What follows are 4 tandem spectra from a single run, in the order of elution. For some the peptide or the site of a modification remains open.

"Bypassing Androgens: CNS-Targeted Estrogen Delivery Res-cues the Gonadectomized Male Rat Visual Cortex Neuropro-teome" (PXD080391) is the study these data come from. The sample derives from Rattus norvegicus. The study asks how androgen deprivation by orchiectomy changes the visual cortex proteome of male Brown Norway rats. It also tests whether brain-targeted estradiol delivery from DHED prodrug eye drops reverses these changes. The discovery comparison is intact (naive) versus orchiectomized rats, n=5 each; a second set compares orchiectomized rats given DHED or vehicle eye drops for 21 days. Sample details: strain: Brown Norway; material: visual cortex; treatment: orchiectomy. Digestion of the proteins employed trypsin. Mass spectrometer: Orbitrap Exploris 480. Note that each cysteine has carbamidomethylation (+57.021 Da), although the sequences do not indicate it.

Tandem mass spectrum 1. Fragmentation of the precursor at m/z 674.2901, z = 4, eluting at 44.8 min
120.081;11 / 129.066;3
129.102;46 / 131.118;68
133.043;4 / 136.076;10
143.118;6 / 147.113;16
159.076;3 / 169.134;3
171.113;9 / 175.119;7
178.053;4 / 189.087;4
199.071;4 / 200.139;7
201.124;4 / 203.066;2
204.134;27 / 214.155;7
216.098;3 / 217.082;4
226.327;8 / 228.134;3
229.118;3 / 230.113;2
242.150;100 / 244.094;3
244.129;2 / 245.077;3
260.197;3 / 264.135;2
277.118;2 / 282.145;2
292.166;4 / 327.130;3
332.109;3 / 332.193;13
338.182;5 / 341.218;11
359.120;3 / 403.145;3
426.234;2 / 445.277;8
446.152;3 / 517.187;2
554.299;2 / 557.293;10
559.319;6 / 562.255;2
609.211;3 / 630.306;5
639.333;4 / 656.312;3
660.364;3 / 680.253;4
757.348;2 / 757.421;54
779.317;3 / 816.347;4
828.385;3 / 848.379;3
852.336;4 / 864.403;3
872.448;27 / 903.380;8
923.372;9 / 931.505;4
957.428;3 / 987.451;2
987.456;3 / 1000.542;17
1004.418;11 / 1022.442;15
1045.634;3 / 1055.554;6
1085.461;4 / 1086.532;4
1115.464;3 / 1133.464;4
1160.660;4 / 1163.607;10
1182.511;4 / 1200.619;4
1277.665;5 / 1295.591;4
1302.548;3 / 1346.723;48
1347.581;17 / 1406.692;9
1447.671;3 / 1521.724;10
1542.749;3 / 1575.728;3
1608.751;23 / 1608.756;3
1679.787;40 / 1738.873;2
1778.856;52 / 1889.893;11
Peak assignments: y1 +K = 147.113, y5 = 557.293, y8 +GSM[Oxidation] = 848.379, b2 +YK = 292.166, b10 = 1182.511, b11 +I = 1295.591, y1-H2O = 129.102, precursor^2+ = 1347.581, imm(F) = 120.081, imm(C(cam)) = 133.043, imm(Y) = 136.076
ID: YKDSAQKDDMIFEDCGSM[Oxidation]PSEPK (prob. 90%)
Matched intensity: 14%
From protein: Sodium/potassium-transporting ATPase subunit beta-1 (Atp1b1, P07340)
Precursor neutral mass: 2693.131 Da
Probable co-eluting peptide: LQVASDENYKDPTNLQGK (3+, m/z 674.00): y2 = 204.134, b2 = 242.150, y3 = 332.193, b3 = 341.218, y4 = 445.277, y5 = 559.319, y6 = 660.364, y7 = 757.421, y8 = 872.448, y9 = 1000.542, y10 = 1163.607, y12 = 1406.692, y13 = 1521.724, b14 = 1575.728, y14 = 1608.751, y15 = 1679.787, y16 = 1778.856

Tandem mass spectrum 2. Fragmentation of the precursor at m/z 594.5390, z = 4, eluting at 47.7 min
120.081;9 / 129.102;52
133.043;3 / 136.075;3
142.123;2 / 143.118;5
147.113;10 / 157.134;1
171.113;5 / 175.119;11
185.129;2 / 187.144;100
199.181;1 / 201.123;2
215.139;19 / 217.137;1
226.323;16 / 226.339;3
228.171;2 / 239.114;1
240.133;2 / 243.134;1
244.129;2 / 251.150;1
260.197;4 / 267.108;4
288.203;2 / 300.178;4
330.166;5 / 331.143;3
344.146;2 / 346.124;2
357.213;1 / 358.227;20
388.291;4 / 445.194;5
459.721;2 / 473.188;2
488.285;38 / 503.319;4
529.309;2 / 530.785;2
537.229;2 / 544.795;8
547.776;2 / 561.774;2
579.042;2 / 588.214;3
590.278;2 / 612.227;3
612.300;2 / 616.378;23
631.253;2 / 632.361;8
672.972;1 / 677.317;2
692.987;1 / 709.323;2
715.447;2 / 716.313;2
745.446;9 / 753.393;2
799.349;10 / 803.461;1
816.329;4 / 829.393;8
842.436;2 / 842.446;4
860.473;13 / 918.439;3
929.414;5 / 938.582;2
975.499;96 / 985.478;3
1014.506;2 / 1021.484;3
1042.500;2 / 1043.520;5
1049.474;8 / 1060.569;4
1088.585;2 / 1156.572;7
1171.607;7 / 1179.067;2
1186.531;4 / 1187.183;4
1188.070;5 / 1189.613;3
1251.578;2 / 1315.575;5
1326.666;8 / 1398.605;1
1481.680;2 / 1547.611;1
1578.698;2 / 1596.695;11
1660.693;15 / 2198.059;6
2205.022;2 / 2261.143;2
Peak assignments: y1 +R = 175.119, y2 +I = 288.203, y4 +EA = 488.285, y5 +K = 616.378, y6 +V = 715.447, y6^2+ = 358.227, y9 +TED = 1060.569, y9^2+ = 530.785, y10 +E = 1189.613, y11 +H = 1326.666, y18 = 2205.022, b2 +LG = 171.113, b8 = 918.439, b8^2+ = 459.721, b9 +M = 1049.474, b10 +H = 1186.531, b11 +E = 1315.575, b14 +TED = 1660.693, b17^3+ +VKE = 672.972, y5-NH3^2+ = 300.178, y10-H2O = 1171.607, y19-CH4SO = 2198.059, b7-CH4SO = 753.393, b9-CH4SO = 985.478, b11-CH4SO = 1251.578, b12-H2O = 1398.605, b14-CH4SO = 1596.695, a2 = 143.118, a9 = 1021.484, precursor-NH3^4+ = 590.278, precursor^2+ = 1188.070, int EDV = 344.146, int TED = 346.124, int VKE = 357.213
ID: LGLM[Oxidation]RDDTMHETEDVKEAIR (prob. 98%)
Matched intensity: 30%
From protein: Cytochrome b-c1 complex subunit 7 (Uqcrb, K3W4V0)
Precursor neutral mass: 2374.127 Da
Probable co-eluting peptide: TIDDLEDKLK (2+, m/z 595.32): y1 = 147.113, b2 = 215.139, y2 = 260.197, b3 = 330.166, y3 = 388.291, b4 = 445.194, y4 = 503.319, y5 = 632.361, y6 = 745.446, y7 = 860.473, y8 = 975.499, b9 = 1043.520, y9 = 1088.585

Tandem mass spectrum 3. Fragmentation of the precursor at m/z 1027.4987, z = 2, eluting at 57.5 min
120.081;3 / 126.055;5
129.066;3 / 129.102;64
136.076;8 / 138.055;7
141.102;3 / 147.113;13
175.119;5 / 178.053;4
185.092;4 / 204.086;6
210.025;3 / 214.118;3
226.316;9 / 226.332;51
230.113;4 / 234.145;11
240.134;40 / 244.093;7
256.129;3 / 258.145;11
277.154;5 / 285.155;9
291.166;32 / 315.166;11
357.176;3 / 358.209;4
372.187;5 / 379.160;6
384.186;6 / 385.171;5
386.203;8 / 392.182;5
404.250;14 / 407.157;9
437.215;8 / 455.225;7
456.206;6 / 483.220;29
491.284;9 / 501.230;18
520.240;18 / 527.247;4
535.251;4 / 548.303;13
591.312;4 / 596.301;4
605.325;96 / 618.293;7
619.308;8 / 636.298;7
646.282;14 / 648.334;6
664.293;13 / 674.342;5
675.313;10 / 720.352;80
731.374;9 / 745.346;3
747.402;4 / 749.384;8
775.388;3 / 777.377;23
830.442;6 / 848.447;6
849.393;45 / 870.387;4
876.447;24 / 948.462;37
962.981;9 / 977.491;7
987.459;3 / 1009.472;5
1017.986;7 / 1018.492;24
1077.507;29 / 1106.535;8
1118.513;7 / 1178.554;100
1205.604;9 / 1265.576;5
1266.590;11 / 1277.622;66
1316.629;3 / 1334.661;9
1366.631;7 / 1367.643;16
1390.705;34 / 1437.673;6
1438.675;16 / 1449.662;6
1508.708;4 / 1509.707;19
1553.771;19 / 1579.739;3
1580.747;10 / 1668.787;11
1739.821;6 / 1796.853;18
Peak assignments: none made
ID: no reliable match
Precursor neutral mass: 2052.983 Da

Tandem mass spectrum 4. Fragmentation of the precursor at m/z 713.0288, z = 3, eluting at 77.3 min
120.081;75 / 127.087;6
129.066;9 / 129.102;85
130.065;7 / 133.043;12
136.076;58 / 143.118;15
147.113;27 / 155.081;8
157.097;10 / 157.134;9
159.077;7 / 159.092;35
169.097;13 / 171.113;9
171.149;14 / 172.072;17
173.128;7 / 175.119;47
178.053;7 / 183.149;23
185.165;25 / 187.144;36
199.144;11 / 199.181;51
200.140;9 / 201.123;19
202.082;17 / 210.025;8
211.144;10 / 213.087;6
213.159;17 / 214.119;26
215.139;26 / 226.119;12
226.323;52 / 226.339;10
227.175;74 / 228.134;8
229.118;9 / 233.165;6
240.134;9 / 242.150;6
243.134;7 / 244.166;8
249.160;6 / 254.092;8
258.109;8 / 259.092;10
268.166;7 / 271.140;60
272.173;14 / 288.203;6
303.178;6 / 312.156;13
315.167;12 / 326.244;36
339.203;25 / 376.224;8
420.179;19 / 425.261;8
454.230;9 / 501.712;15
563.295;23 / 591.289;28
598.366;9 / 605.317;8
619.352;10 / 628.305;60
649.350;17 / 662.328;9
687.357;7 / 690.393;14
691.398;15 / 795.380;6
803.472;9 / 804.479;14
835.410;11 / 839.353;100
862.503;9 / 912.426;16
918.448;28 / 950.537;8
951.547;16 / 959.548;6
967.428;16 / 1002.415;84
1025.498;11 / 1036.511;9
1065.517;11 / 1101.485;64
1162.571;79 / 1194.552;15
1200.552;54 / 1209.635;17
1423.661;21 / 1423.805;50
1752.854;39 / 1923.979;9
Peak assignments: y1 +R = 175.119, y2 +P = 272.173, y5 +VMF = 649.350, y8 +PGD = 918.448, y9 +F = 1065.517, y10 +P = 1162.571, y15 = 1752.854, b2 +VN = 214.119, b3 +G = 271.140, imm(F) = 120.081
ID: VNGLPIENHPFPGDVMFPR selected as M+1 (prob. 90%)
Matched intensity: 19%
Precursor neutral mass: 2136.065 Da (M+1 peak)